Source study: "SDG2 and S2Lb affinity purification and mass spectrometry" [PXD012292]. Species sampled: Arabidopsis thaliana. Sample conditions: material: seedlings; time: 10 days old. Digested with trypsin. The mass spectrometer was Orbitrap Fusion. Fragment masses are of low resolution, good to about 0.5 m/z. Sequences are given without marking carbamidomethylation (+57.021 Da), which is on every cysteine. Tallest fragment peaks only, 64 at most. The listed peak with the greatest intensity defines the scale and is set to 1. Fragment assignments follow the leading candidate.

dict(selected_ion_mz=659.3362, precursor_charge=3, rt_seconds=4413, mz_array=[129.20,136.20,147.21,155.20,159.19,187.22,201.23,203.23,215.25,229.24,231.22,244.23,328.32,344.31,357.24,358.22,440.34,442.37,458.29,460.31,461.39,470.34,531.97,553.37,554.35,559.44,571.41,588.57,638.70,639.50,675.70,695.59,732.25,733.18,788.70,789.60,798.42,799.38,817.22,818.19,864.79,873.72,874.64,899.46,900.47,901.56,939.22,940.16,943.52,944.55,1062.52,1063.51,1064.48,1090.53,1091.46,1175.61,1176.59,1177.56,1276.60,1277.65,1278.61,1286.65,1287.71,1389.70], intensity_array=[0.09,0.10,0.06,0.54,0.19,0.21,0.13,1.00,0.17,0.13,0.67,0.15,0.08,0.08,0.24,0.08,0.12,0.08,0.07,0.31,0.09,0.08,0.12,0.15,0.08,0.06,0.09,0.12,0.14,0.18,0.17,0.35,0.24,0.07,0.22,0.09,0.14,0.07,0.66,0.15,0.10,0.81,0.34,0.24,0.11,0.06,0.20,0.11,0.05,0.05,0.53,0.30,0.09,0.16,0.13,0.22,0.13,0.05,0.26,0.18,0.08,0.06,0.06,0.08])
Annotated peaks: {"y1-H2O": 129.20, "imm Y": 136.20, "y1": 147.21, "imm W": 159.19, "b4^2+": 201.23, "a2": 203.23, "b2": 231.22, "b3": 344.31, "y4": 460.31, "y4 M+1": 461.39, "y9^2+": 531.97, "y10^2+": 588.57, "y11^2+": 638.70, "y12^2+": 695.59, "y13^2+": 788.70, "y7": 798.42, "y7 M+1": 799.38, "y14^2+": 817.22, "y15^2+": 873.72, "y8": 899.46, "y8 M+1": 900.47, "y16^2+": 939.22, "y9": 1062.52, "y9 M+1": 1063.51, "y10": 1175.61, "y10 M+1": 1176.59, "y11": 1276.60, "y11 M+1": 1277.65, "y12": 1389.70}
Shortlist:
1. VMLGWLTIYTSNHPESK, probability 99%
Calculated mass: 1974.9873 Da | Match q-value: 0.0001 | Order not fixed by the main ion series: S11-H13, P14-S16